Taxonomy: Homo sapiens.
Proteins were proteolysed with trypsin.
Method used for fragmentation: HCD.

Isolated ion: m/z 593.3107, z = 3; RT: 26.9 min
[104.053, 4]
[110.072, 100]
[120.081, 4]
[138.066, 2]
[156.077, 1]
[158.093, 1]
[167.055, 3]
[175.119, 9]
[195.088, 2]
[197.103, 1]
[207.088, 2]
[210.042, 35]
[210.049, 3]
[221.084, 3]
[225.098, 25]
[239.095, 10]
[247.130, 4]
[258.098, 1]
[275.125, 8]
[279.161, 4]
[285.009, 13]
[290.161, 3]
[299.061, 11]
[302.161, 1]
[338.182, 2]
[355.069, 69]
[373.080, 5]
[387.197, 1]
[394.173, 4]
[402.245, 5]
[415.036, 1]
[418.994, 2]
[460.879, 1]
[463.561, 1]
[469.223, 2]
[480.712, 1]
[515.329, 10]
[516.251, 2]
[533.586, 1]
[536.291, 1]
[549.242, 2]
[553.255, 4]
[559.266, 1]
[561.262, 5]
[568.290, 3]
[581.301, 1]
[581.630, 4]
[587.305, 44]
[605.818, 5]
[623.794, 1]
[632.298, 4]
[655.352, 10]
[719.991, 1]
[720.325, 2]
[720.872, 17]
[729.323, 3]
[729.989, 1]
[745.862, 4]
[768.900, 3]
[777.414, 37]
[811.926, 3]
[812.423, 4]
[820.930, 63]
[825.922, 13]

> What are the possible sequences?
HSLMVGTHREDGVALR (confidence 0.99)

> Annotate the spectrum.
175.12 y(1), 515.33 y(5), 605.82 y(11)++, 655.35 y(12)++, 720.87 y(13)++, 777.41 y(14)++, 820.93 y(15)++, 225.10 b(2), 338.18 b(3), 469.22 b(4), 568.29 b(5), 632.30 b(11)++, 745.86 b(14)++, 158.09 y(1)-NH3, 768.90 y(14)-NH3++, 811.93 y(15)-H2O++, 812.42 y(15)-NH3++, 207.09 b(2)-H2O, 197.10 a(2), 587.31 parent-H2O+++, 104.05 immonium M, 110.07 immonium H

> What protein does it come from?
Transcription factor 4 (TCF4, P15884), residues 447 to 462.